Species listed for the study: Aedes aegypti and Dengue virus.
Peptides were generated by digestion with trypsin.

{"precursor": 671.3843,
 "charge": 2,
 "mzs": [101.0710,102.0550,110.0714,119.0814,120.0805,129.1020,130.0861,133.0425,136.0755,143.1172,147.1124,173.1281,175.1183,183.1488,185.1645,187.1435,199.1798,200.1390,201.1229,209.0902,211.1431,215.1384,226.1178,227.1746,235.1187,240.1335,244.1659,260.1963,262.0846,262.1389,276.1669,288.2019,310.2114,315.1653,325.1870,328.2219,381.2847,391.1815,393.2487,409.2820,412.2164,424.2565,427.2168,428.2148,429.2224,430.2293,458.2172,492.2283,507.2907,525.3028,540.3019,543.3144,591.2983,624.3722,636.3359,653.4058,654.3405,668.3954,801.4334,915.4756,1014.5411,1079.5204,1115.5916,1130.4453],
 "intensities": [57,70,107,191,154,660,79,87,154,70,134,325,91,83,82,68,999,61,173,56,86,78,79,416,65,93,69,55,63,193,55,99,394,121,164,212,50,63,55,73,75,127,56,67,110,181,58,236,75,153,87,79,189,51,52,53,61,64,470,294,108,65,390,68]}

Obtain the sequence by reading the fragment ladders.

Since the precursor at m/z 671.3843 has charge 2+, its neutral mass is 1340.754 Da.

From the C-terminus, the y series, with water plus one proton (19.018) as its origin:
y2 262.1389: +243.1211 = tentatively D + K, or R + S, order unknown
y3 391.1815: +129.0426 = E
y4 492.2283: +101.0468 = T
y5 591.2983: +99.0700 = V
y7 801.4334: +210.1351 = tentatively L/I + P, order unknown
y8 915.4756: +114.0422 = N
y9 1014.5411: +99.0655 = V
y10 1115.5916: +101.0505 = T
How far from the last y ion to MH+? 226.17 = a gap consistent with L/I + L/I

Series: b; read from: N-terminus; start: a proton (1.007):
b2 227.1746: +226.1673 = a gap consistent with L/I + L/I
b3 328.2219: +101.0473 = T

These steps get as far as {226.1673}TVN{210.1351}VTE{243.1211}, leaving the gaps open.

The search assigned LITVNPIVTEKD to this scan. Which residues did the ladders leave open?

LI accounts for the 226.1673 gap (calc. 226.168).
PI accounts for the 210.1351 gap (calc. 210.137).
KD accounts for the 243.1211 gap (calc. 243.122).
Calculated mass 1340.755 Da; observed 1340.754 Da.

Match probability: 99%
Identified fragments: {"Imm-E": 102.0550, "int. TV-CO": 173.1281, "int. PI-CO": 183.1488, "int. IT-CO": 187.1435, "a2": 199.1798, "int. TV": 201.1229, "int. PI": 211.1431, "int. IT": 215.1384, "b2": 227.1746, "y2": 262.1389, "b3-H2O": 310.2114, "int. TVN": 315.1653, "int. NPI": 325.1870, "b3": 328.2219, "y3": 391.1815, "b4-H2O": 409.2820, "int. TVNP": 412.2164, "int. VNPI": 424.2565, "y4": 492.2283, "int. PIVTE": 540.3019, "y5": 591.2983, "int. PIVTEK": 668.3954, "y7": 801.4334, "y8": 915.4756, "y9": 1014.5411, "y10": 1115.5916}